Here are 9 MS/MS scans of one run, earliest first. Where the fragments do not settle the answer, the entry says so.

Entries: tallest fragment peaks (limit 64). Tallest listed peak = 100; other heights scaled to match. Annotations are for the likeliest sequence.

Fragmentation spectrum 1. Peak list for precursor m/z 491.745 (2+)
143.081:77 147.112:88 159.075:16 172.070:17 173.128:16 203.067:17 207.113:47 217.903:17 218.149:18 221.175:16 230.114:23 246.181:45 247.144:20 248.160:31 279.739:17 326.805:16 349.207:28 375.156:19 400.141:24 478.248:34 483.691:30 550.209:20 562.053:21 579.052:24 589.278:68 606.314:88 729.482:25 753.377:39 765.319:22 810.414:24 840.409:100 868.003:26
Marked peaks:
147.112	y(1)
248.160	y(2)
349.207	y(3)
478.248	y(4)
606.314	y(5)
753.377	y(6)
840.409	y(7)
143.081	b(2)
230.114	b(3)
589.278	y(5)-NH3
159.075	int AS
Call: AASFQETTK
Conf.: 0.99
Lower-ranked matches: none found
Modified residues: none; Elemental formula: C42H67N11O16

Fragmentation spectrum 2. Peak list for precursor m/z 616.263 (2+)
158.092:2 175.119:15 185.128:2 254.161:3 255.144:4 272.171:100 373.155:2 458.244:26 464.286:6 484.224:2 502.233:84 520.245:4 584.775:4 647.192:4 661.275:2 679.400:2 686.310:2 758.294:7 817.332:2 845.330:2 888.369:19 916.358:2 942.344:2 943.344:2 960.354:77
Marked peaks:
175.119	y(1)
272.171	y(2)
185.128	b(2)
758.294	b(7)
845.330	b(8)
960.354	b(9)
158.092	y(1)-NH3
254.161	y(2)-H2O
255.144	y(2)-NH3
942.344	b(9)-H2O
817.332	a(8)
943.344	b(9)-H2O+i
Call: IAEYGSDSDPR with a sodium ion in place of a proton (+21.982 Da) (unlocalised)
Conf.: 0.90
Lower-ranked matches: none found

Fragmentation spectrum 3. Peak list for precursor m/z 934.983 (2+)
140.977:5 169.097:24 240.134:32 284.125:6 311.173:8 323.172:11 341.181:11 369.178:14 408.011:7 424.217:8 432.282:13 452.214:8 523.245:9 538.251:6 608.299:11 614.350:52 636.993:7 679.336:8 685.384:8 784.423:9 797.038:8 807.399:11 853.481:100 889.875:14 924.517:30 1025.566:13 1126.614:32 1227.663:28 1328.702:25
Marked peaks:
614.350	y(6)
685.384	y(7)
853.481	y(9)
924.517	y(10)
1025.566	y(11)
1126.614	y(12)
1227.663	y(13)
1328.702	y(14)
784.423	y(17)²⁺
284.125	b(3)-H2O
452.214	b(5)-H2O
169.097	int AP
240.134	int APA
311.173	int APAA
341.181	int TAPA
369.178	int PAAE
Call: ETAPAATTTTAPAAPAAEVK
Conf.: 0.90
Lower-ranked matches: none found
Modified residues: none; Elemental formula: C80H133N21O30

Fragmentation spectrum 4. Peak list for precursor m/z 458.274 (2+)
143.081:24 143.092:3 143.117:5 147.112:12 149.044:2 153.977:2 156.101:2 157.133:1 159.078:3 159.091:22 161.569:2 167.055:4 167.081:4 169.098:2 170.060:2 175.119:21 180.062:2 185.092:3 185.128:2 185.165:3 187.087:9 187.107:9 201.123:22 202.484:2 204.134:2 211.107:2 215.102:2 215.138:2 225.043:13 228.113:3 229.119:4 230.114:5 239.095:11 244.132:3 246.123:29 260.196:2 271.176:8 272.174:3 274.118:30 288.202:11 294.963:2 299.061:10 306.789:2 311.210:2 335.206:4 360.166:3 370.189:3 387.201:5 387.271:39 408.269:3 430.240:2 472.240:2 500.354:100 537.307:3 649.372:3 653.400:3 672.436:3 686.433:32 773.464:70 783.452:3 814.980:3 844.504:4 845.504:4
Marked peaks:
175.119	y(1)
288.202	y(2)
387.271	y(3)
500.354	y(4)
686.433	y(5)
773.464	y(6)
844.504	y(7)
143.081	b(2)
230.114	b(3)
271.176	y(2)-NH3
335.206	y(5)-NH3²⁺
246.123	int SW-CO
274.118	int SW
387.201	int SWL
159.091	imm W
Call: AASWLVLR
Conf.: 0.99
Lower-ranked matches: none found
Modified residues: none; Elemental formula: C43H70N12O10

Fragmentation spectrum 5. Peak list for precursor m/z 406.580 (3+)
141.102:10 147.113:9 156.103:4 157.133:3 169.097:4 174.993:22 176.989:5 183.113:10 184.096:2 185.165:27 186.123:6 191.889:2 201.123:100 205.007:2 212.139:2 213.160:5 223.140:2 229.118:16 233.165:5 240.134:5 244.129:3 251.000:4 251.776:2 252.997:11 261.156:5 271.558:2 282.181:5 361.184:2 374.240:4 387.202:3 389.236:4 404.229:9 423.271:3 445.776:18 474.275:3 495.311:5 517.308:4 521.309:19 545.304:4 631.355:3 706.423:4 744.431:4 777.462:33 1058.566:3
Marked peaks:
147.113	y(1)
261.156	y(2)
374.240	y(3)
521.309	y(4)
706.423	y(5)
777.462	y(6)
389.236	y(6)²⁺
445.776	y(7)²⁺
495.311	y(8)²⁺
229.118	b(2)
244.129	y(2)-NH3
201.123	a(2)
185.165	int LV-CO
213.160	int LV
404.229	int AK[Carbamidomethyl]F
Call: DLVIAK[Carbamidomethyl]FINK
Conf.: 0.90
Lower-ranked matches: none found
Modified residues: carbamidomethylation on K6; Elemental formula: C57H96N14O15

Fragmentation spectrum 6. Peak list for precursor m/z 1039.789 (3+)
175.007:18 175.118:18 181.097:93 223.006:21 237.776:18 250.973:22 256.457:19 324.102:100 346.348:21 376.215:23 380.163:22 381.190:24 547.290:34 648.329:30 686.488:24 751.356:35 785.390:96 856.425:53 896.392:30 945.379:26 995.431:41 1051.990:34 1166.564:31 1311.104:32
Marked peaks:
175.118	y(1)
547.290	y(5)
648.329	y(6)
785.390	y(7)
856.425	y(8)
995.431	y(18)²⁺
1051.990	y(19)²⁺
324.102	b(2)
Call: YC[Carbamidomethyl]FSNDNLLM[Oxidation]NDLGAEC[Carbamidomethyl]NLAHTGSVER at M+1
Conf.: 0.85
Lower-ranked matches: none found
Modified residues: carbamidomethylation on C2, oxidation on M10 and carbamidomethylation on C17; Elemental formula: C128H198N38O47S3

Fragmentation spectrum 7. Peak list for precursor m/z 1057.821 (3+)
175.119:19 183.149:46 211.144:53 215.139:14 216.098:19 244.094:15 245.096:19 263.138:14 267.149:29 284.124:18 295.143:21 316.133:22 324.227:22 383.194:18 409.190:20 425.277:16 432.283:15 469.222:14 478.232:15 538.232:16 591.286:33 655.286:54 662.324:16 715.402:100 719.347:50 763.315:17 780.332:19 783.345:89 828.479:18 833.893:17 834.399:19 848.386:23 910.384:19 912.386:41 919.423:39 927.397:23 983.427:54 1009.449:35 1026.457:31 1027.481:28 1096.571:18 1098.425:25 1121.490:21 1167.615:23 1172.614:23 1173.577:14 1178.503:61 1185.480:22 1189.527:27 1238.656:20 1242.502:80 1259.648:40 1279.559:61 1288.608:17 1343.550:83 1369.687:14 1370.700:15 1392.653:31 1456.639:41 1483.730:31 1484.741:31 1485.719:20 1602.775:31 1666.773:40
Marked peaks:
175.119	y(1)
469.222	y(3)
655.286	y(5)
783.345	y(7)
912.386	y(8)
983.427	y(9)
1185.480	y(11)
1242.502	y(12)
1343.550	y(13)
1456.639	y(14)
1666.773	y(16)
833.893	y(16)²⁺
295.143	b(2)
409.190	b(3)
538.232	b(4)
780.332	b(6)
927.397	b(7)
1026.457	b(8)
1189.527	b(9)
1288.608	b(10)
591.286	y(5)-CH4SO
662.324	y(6)-CH4SO
719.347	y(7)-CH4SO
848.386	y(8)-CH4SO
919.423	y(9)-CH4SO
1121.490	y(11)-CH4SO
1178.503	y(12)-CH4SO
1279.559	y(13)-CH4SO
1602.775	y(16)-CH4SO
1009.449	b(8)-NH3
267.149	a(2)
183.149	int PI-CO
211.144	int PI
215.139	int IT
216.098	int NE-CO
244.094	int NE
263.138	int VY
324.227	int PII
425.277	int TPII
834.399	y(16)²⁺+i
Call: FFNEQNFVYVN[Deamidated]TPIITGSDAEGAGEM[Oxidation]FR at M+1
Conf.: 0.70
Lower-ranked matches: FFNEQNFVYVNTPIITGSDAEGAGEM[Oxidation]FR at M+2 0.20

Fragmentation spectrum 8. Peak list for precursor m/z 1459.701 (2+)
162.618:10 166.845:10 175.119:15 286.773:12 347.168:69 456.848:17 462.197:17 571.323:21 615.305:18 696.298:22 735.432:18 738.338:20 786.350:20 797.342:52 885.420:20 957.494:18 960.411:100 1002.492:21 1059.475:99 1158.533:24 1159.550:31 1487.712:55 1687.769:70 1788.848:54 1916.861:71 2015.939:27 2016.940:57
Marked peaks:
175.119	y(1)
347.168	y(3)
462.197	y(4)
696.298	y(6)
797.342	y(7)
960.411	y(8)
1059.475	y(9)
1158.533	y(10)
1487.712	y(13)
1687.769	y(15)
1788.848	y(16)
1916.861	y(17)
2015.939	y(18)
738.338	b(8)-NH3
885.420	b(9)-NH3
2016.940	y(18)+i
Call: VGIGEANNFVQTAETDIVVYTSFDGDR at M+1
Conf.: 0.95
Lower-ranked matches: none found
Modified residues: none; Elemental formula: C127H193N33O46

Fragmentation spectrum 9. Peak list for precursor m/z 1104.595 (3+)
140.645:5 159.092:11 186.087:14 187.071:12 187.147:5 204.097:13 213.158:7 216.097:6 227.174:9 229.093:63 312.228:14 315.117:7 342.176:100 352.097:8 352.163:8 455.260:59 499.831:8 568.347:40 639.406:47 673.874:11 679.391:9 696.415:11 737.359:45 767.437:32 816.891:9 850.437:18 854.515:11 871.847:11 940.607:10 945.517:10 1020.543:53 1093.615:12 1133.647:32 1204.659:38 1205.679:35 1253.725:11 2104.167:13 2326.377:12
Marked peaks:
204.097	y(2)
737.359	y(6)
850.437	y(7)
1020.543	y(9)
1133.647	y(10)
1204.659	y(11)
229.093	b(2)
342.176	b(3)
455.260	b(4)
568.347	b(5)
696.415	b(6)
767.437	b(7)
186.087	y(2)-H2O
187.071	y(2)-NH3
945.517	y(8)-H2O
1093.615	b(11)-H2O
213.158	int VL
216.097	int SQ
227.174	int IL
Call: NNILLQAGTSVLAQANSQANVALGLLNK[Carbamidomethyl]SFQG
Conf.: 0.35
Lower-ranked matches: none found

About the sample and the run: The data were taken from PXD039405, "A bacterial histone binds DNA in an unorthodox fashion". Sample conditions: organism: Bdellovibrio bacteriovorus; material: cells; extract: whole cell extract; method: Q Exactive, HCD, 120 min gradient. Proteins were digested with trypsin. Fragmentation mode: HCD.